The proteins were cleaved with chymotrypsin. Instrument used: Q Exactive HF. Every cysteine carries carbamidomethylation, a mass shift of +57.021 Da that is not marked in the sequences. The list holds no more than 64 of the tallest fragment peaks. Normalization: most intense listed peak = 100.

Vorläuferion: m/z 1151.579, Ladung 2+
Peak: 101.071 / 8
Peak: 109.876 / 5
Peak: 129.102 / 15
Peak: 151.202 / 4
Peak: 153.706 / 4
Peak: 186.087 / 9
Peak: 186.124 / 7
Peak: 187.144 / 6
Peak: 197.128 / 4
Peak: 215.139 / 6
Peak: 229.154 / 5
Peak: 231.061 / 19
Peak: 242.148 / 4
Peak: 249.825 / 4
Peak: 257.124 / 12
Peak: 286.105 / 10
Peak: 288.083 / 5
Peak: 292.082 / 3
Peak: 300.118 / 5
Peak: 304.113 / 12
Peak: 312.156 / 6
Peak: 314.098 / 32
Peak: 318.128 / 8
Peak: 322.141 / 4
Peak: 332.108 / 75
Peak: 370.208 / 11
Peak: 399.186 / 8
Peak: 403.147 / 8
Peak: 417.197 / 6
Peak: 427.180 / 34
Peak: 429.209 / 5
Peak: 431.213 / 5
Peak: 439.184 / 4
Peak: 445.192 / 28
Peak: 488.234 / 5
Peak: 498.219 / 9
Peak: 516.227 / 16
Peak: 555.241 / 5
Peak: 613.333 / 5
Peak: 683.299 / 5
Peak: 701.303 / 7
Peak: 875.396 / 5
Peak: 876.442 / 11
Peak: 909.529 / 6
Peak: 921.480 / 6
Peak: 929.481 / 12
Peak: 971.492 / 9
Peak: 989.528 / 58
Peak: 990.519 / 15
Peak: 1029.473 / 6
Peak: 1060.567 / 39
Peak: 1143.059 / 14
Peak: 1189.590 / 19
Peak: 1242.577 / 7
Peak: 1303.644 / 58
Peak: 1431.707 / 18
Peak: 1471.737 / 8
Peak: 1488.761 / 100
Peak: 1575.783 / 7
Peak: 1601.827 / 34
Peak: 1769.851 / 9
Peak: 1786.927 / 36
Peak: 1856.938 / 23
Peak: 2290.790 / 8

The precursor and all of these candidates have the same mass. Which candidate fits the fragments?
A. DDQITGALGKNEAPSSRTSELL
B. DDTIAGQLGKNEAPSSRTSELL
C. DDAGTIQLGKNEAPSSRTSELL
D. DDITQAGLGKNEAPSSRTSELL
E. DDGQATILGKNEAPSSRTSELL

B
b and y ions matched to peaks: 10 for A, 15 for B, 10 for C, 12 for D and 11 for E.

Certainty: firm, 99%
Marked peaks: {"immonium Q": 101.07, "internal GQ": 186.09, "internal GK": 186.12, "internal TI-28": 187.14, "internal TI-18": 197.13, "internal TI": 215.14, "b2": 231.06, "internal QL": 242.15, "internal AGQ": 257.12, "internal TSE-18": 300.12, "a3": 304.11, "b3-18": 314.10, "internal TSE": 318.13, "b3": 332.11, "internal IAGQ": 370.21, "a4": 417.20, "b4-18": 427.18, "internal GKNE": 429.21, "internal TSEL": 431.21, "b4": 445.19, "a5": 488.23, "b5-18": 498.22, "b5": 516.23, "b6-18": 555.24, "b7-18": 683.30, "b7": 701.30, "y18^2": 929.48, "y9": 989.53, "b20^2": 1029.47, "y10": 1060.57, "precursor-17^2": 1143.06, "y11": 1189.59, "b12": 1242.58, "y12": 1303.64, "y14-17": 1471.74, "y14": 1488.76, "y15": 1601.83, "y17": 1786.93}